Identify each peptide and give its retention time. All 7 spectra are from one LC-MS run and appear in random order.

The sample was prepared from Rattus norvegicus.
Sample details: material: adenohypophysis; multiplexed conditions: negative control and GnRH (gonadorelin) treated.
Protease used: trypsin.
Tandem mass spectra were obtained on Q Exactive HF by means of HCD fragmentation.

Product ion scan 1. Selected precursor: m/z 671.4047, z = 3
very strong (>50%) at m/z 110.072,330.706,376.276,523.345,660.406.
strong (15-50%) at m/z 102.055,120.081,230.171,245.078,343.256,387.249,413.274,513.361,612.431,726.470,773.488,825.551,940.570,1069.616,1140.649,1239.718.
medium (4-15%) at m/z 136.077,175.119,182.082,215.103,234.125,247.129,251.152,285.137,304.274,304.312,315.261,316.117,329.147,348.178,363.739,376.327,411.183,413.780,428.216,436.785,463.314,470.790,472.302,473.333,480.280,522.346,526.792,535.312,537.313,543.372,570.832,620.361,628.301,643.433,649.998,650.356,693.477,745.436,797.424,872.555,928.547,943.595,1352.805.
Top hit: [TMT6plex]-LGIVNVDEAVLHFK[TMT6plex]
Confidence in the match: 99%
Fragment assignments: 102.055 (imm. E) | 110.072 (imm. H) | 120.081 (imm. F) | 215.103 (internal VD) | 230.171 (whole tag) | 245.078 (internal DE) | 251.152 (internal LH) | 285.137 (internal HF) | 315.261 (a1) | 316.117 (internal DEA) | 329.147 (internal NVD) | 330.706 (y3^2+) | 343.256 (b1) | 376.276 (y1) | 387.249 (y4^2+) | 428.216 (internal VNVD) | 436.785 (y5^2+) | 472.302 (y6^2+) | 513.361 (b3) | 523.345 (y2) | 612.431 (b4) | 660.406 (y3) | 726.470 (b5) | 745.436 (b12^2+) | 773.488 (y4) | 825.551 (b6) | 872.555 (y5) | 940.570 (b7) | 943.595 (y6) | 1069.616 (b8) | 1140.649 (b9) | 1239.718 (b10) | 1352.805 (b11)
RT (min): 49.6

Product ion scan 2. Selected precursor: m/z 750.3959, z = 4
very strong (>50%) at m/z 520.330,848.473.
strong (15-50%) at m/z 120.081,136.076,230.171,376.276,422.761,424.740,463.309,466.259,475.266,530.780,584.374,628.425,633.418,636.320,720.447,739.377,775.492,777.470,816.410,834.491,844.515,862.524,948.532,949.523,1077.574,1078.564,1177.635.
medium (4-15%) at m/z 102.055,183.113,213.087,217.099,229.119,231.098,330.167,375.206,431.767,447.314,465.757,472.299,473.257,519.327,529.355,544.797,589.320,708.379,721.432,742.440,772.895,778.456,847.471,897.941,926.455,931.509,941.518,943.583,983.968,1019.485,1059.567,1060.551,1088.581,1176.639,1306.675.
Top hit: [TMT6plex]-VVTVFSVADGYSENNVFYGHHAK[TMT6plex]
Confidence in the match: 99%
Fragment assignments: 102.055 (imm. E) | 120.081 (imm. F) | 136.076 (imm. Y) | 230.171 (whole tag) | 376.276 (y1) | 447.314 (y2) | 529.355 (b3) | 544.797 (y7^2+) | 584.374 (y3) | 628.425 (b4) | 708.379 (y10^2+) | 721.432 (y4) | 772.895 (y11^2+) | 775.492 (b5) | 778.456 (y5) | 816.410 (y12^2+) | 844.515 (b6-18) | 862.524 (b6) | 897.941 (y13^2+) | 926.455 (y14^2+) | 941.518 (y6) | 943.583 (b7-18) | 983.968 (y15^2+) | 1019.485 (y16^2+) | 1088.581 (y7)
RT (min): 46.4

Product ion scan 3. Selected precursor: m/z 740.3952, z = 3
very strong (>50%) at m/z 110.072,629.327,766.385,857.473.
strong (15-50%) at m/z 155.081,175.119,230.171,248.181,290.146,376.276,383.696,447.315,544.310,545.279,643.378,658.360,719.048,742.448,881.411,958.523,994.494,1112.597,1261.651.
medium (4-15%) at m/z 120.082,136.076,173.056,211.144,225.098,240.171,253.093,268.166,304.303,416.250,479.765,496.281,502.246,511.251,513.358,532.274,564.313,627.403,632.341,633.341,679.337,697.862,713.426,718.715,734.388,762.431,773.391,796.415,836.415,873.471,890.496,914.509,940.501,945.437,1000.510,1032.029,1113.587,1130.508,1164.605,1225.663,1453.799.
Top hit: [TMT6plex]-WQVVDTPGILDHPLEDR
Confidence in the match: 99%
Fragment assignments: 110.072 (imm. H) | 155.081 (internal PG) | 175.119 (y1) | 211.144 (internal PL) | 225.098 (internal DH-28) | 230.171 (whole tag) | 253.093 (internal DH) | 268.166 (internal PGI) | 290.146 (y2) | 383.696 (y6^2+) | 416.250 (b1) | 496.281 (internal PGILD) | 532.274 (y4) | 544.310 (b2) | 629.327 (y5) | 643.378 (b3) | 734.388 (prec-18^3+) | 742.448 (b4) | 766.385 (y6) | 857.473 (b5) | 881.411 (y7) | 958.523 (b6) | 994.494 (y8) | 1112.597 (b8) | 1164.605 (y10) | 1261.651 (y11) | 1453.799 (b11)
RT (min): 47.2

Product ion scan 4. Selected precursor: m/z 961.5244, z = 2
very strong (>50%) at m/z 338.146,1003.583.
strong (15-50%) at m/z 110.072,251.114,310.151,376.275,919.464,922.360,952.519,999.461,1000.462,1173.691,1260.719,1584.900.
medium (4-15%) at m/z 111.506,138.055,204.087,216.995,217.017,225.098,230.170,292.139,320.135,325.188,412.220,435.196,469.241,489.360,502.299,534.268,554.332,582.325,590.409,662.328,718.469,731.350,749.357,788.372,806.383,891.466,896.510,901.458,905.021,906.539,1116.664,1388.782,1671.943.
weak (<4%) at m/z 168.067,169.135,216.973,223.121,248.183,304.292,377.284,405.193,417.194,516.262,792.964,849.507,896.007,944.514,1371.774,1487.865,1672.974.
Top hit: [Acetyl]-AHSPVQSGLPGMQTLK[TMT6plex]
Confidence in the match: 99%
Fragment assignments: 110.072 (imm. H) | 223.121 (a2) | 225.098 (internal HS) | 230.170 (whole tag) | 251.114 (b2) | 310.151 (a3) | 320.135 (b3-18) | 325.188 (internal PVQ) | 338.146 (b3) | 376.275 (y1) | 412.220 (internal SPVQ) | 417.194 (b4-18) | 435.196 (b4) | 469.241 (internal PVQSG) | 489.360 (y2) | 516.262 (b5-18) | 534.268 (b5) | 582.325 (internal PVQSGL) | 590.409 (y3) | 662.328 (b6) | 718.469 (y4) | 731.350 (b7-18) | 749.357 (b7) | 788.372 (b8-18) | 792.964 (y13^2+) | 806.383 (b8) | 849.507 (y5) | 891.466 (a9) | 896.007 (y15-18^2+) | 896.510 (y15-18^2+ 13C) | 901.458 (b9-18) | 906.539 (y6) | 919.464 (b9) | 952.519 (prec-18^2+) | 1003.583 (y7) | 1116.664 (y8) | 1173.691 (y9) | 1260.719 (y10) | 1388.782 (y11) | 1487.865 (y12) | 1584.900 (y13) | 1671.943 (y14)
RT (min): 41.3

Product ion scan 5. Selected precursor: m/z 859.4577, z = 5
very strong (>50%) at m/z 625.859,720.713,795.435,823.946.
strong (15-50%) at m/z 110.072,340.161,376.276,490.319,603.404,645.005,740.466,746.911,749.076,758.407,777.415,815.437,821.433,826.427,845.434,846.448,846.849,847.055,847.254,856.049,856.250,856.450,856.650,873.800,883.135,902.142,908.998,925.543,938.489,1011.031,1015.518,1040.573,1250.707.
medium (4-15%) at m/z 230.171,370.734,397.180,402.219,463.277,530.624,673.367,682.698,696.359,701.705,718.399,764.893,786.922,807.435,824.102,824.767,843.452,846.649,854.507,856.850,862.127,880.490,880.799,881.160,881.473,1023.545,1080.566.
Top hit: [TMT6plex]-GDFFPPERPQQLPHGLGGIGM[Oxidation]GLGPGGQPIDANHLNK[TMT6plex]
Confidence in the match: 99%
Fragment assignments: 110.072 (imm. H) | 230.171 (whole tag) | 340.161 (internal PGGQ) | 370.734 (y4^2+) | 376.276 (y1) | 402.219 (b2) | 463.277 (y6^2+) | 490.319 (y2) | 530.624 (y13^3+) | 603.404 (y3) | 625.859 (y9^2+) | 645.005 (b15^3+) | 682.698 (b16^3+) | 696.359 (b4) | 701.705 (b17^3+) | 718.399 (y11^2+) | 720.713 (b18^3+) | 740.466 (y4) | 746.911 (y12^2+) | 758.407 (b19^3+) | 764.893 (b11^2+) | 777.415 (b20^3+) | 786.922 (y13-17^2+) | 795.435 (y13^2+) | 815.437 (y14-17^2+) | 821.433 (b12^2+) | 823.946 (y14^2+) | 826.427 (b21^3+) | 845.434 (b22^3+) | 854.507 (y5) | 856.049 (prec-17^5+) | 856.250 (prec-17^5+ 13C) | 856.450 (prec-17^5+ 13C2) | 856.650 (prec-17^5+ 13C3) | 880.490 (y15^2+) | 883.135 (b23^3+) | 902.142 (b24^3+) | 908.998 (y16^2+) | 925.543 (y6) | 938.489 (b14^2+) | 1011.031 (y18^2+) | 1023.545 (b16^2+) | 1040.573 (y7) | 1080.566 (b18^2+) | 1250.707 (y9)
RT (min): 45.4

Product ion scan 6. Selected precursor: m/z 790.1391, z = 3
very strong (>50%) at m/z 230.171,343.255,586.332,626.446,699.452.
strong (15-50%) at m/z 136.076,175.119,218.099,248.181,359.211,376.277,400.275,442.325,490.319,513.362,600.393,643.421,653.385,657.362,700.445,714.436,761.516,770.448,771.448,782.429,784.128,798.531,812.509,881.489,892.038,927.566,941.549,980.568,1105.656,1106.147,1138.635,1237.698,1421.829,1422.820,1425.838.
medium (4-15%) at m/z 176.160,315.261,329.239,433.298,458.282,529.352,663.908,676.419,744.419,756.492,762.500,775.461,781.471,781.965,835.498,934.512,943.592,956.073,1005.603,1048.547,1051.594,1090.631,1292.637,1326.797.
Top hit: [TMT6plex]-EVQILETGGGLVK[TMT6plex]PGGSLR
Confidence in the match: 99%
Fragment assignments: 175.119 (y1) | 230.171 (whole tag) | 359.211 (b1) | 458.282 (b2) | 586.332 (b3) | 663.908 (y12^2+) | 714.436 (y13^2+) | 770.448 (y14-17^2+) | 784.128 (prec-18^3+) | 812.509 (b5) | 835.498 (y15^2+) | 892.038 (b13^2+) | 941.549 (b6) | 943.592 (y7) | 956.073 (y17^2+) | 1005.603 (y18^2+) | 1138.635 (b9-18) | 1326.797 (y12) | 1425.838 (b12)
Apparently also in the isolation window: [TMT6plex]-LVSAVVEYGGK[TMT6plex] [z=2] - 376.277 (y1) | 433.298 (y2) | 442.325 (b2) | 490.319 (y3) | 529.352 (b3) | 600.393 (b4) | 653.385 (y4) | 782.429 (y5) | 798.531 (b6) | 881.489 (y6) | 980.568 (y7) | 1051.594 (y8) | 1090.631 (b8) | 1237.698 (y10)
RT (min): 45.1

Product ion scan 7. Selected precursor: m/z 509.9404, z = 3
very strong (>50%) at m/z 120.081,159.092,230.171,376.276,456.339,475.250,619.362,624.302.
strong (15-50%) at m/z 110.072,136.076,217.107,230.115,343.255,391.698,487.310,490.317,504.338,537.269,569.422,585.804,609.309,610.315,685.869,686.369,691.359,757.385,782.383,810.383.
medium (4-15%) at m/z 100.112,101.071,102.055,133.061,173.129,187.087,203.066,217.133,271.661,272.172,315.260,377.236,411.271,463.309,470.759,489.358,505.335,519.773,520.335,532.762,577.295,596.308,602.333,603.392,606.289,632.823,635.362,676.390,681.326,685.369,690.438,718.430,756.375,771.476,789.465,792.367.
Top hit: [TMT6plex]-FC[Carbamidomethyl]SWVDQK[TMT6plex]
Confidence in the match: 99%
Fragment assignments: 101.071 (imm. Q) | 120.081 (imm. F) | 159.092 (imm. W) | 230.171 (whole tag) | 376.276 (y1) | 377.236 (b1) | 487.310 (y2-17) | 504.338 (y2) | 537.269 (b2) | 596.308 (a3) | 602.333 (y3-17) | 606.289 (b3-18) | 619.362 (y3) | 624.302 (b3) | 718.430 (y4) | 782.383 (a4) | 792.367 (b4-18) | 810.383 (b4)
RT (min): 42.0